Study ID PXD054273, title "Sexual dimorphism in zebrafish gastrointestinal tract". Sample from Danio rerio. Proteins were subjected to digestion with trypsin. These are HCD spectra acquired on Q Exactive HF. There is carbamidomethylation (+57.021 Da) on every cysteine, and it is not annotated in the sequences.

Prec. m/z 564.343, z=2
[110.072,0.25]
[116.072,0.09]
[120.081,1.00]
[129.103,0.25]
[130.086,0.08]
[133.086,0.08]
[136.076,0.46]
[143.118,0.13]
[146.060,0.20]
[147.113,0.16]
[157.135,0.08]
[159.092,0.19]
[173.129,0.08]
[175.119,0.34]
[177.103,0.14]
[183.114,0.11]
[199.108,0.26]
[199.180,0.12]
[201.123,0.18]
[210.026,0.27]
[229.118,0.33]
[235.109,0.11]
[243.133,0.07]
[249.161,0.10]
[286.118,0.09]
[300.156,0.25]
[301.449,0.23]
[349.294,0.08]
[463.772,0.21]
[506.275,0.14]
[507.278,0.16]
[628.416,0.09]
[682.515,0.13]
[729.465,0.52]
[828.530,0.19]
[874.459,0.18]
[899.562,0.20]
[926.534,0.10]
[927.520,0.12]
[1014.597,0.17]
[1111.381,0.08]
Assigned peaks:
175.119 → y(1)
201.123 → a(2)
229.118 → b(2)
300.156 → b(3)
628.416 → y(5)
729.465 → y(6)
828.530 → y(7)
899.562 → y(8)
1014.597 → y(9)
Candidate: LDAVTNLLIR
Assignment confidence: very strong
Chemical formula: C50H90N14O15
Theoretical neutral mass: 1126.6710 Da
Backbone bonds with an ion: 6 of 9
Protein: Heparan-alpha-glucosaminide N-acetyltransferase (hgsnat, F1Q893)
Position in protein: 201-210
Protein's organism: Danio rerio
Measured neutral mass: 1126.671 Da
Order not shown by the fragments: N6-I9